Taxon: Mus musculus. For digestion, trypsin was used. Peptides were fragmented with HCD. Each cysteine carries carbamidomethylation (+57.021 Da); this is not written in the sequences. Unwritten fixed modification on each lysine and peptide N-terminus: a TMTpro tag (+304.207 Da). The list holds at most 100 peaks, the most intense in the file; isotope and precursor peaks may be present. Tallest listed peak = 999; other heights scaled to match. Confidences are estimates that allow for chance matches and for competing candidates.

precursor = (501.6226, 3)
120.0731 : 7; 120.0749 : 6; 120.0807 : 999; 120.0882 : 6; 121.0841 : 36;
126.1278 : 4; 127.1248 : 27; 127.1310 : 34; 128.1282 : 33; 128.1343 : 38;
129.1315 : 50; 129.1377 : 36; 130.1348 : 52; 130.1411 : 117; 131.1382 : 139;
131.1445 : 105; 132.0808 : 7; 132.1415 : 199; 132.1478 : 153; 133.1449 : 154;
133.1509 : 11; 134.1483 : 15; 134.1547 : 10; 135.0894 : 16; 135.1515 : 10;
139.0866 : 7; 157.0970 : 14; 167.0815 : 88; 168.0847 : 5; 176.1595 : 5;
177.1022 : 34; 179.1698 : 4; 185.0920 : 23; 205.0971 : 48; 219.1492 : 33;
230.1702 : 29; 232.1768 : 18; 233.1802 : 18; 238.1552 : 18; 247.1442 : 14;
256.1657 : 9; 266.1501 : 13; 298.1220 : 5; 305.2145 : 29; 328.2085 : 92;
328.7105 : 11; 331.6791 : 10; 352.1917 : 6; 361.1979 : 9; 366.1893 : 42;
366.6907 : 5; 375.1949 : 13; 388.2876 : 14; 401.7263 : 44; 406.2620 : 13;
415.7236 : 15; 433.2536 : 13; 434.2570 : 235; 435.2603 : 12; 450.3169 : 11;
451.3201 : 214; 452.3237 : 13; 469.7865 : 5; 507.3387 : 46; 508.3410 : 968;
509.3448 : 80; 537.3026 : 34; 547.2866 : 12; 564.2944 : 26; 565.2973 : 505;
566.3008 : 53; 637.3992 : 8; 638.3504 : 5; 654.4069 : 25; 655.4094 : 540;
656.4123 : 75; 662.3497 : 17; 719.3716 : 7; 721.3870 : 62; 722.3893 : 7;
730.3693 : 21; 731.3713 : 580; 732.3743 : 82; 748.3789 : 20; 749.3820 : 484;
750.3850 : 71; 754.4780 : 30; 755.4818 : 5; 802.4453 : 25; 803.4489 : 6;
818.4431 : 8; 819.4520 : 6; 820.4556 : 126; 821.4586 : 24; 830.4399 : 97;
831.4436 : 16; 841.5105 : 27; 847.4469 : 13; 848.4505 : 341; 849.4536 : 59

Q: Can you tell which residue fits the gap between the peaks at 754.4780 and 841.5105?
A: Gap 87.0325: serine (S), residue mass 87.0320.

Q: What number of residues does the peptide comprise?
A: 8 residues in total.

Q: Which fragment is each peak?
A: 451.3201 y1+ | 508.3410 y2+ | 655.4094 y3+ | 328.2085 y3++ | 754.4780 y4+ | 841.5105 y5+ | 469.7865 y6++ | 434.2570 b1+ | 565.2973 b2+ | 662.3497 b3+ | 749.3820 b4+ | 848.4505 b5+ | 637.3992 y3-H2O+ | 547.2866 b2-H2O+ | 731.3713 b4-H2O+ | 830.4399 b5-H2O+ | 406.2620 a1+ | 537.3026 a2+ | 721.3870 a4+ | 820.4556 a5+ | 157.0970 internal-PS-CO | 167.0815 internal-PS-H2O | 177.1022 internal-FG-CO | 185.0920 internal-PS | 205.0971 internal-FG | 219.1492 internal-VF-CO | 247.1442 internal-VF | 120.0807 imm F | 305.2145 intact tag | 126.1278 tag reporter | 127.1248 tag reporter | 127.1310 tag reporter | 128.1282 tag reporter | 128.1343 tag reporter | 129.1315 tag reporter | 129.1377 tag reporter | 130.1348 tag reporter | 130.1411 tag reporter | 131.1382 tag reporter | 131.1445 tag reporter | 132.1415 tag reporter | 132.1478 tag reporter | 133.1449 tag reporter | 133.1509 tag reporter | 134.1483 tag reporter | 134.1547 tag reporter | 135.1515 tag reporter | 121.0841 imm F M+1 | 168.0847 internal-PS-H2O M+1 | 328.7105 y3++ M+1 | 435.2603 b1+ M+1 | 452.3237 y1+ M+1 | 509.3448 y2+ M+1 | 566.3008 b2+ M+1 | 656.4123 y3+ M+1 | 722.3893 a4+ M+1 | 732.3743 b4-H2O+ M+1 | 750.3850 b4+ M+1 | 755.4818 y4+ M+1 | 821.4586 a5+ M+1 | 831.4436 b5-H2O+ M+1 | 849.4536 b5+ M+1

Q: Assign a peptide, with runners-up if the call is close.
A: EMPSVFGK (confidence 99%)

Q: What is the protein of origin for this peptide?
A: EH domain-containing protein 3 (Ehd3, Q9QXY6), residues 317 to 324.

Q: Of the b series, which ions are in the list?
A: b1, b2, b3, b4 and b5.

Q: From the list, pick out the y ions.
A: y1, y2, y3, y4, y5 and y6.

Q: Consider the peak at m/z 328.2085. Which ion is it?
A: m/z 328.2085 is identified as y3++, representing the last 3 residues (FGK), charge 2+.